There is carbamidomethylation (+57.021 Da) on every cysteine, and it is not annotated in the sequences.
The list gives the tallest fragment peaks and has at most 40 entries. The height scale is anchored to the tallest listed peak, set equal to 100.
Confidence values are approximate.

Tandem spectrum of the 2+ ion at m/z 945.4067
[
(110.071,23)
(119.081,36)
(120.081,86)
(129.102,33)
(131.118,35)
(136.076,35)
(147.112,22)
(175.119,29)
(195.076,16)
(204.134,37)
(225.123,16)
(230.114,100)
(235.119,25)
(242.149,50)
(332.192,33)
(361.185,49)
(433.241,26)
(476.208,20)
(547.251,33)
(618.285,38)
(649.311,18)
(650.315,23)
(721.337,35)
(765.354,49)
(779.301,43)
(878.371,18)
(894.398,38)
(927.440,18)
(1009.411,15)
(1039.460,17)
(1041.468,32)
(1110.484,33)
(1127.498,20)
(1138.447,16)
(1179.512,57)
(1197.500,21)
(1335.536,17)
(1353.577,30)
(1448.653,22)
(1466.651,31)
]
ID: LQFDTFEMVSEDEDGK
Confidence: 0.90
Modified residues: none | Elemental formula: C81H120N18O32S | Calculated monoisotopic mass: 1888.8037 Da | Precursor mass error: -2.6 ppm | Share of listed intensity explained: 26% | Bonds covered: 7 of 15 | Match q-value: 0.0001 | Species: Homo sapiens
Marked peaks: 147.112 -> y1 | 204.134 -> y2 | 779.301 -> y7 | 878.371 -> y8 | 1009.411 -> y9 | 1138.447 -> y10 | 242.149 -> b2 | 129.102 -> y1-H2O | 225.123 -> b2-NH3 | 120.081 -> imm F

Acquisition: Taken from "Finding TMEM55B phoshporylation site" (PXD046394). Organism(s): Homo sapiens. Sample conditions: strain: U2OS; material: cells; genotype: TMEM55B wild type-GFP expression (adenovirus); extract: GFP pull-down, gel band, chymotrypsin digest. Setup: Orbitrap Fusion Lumos, HCD.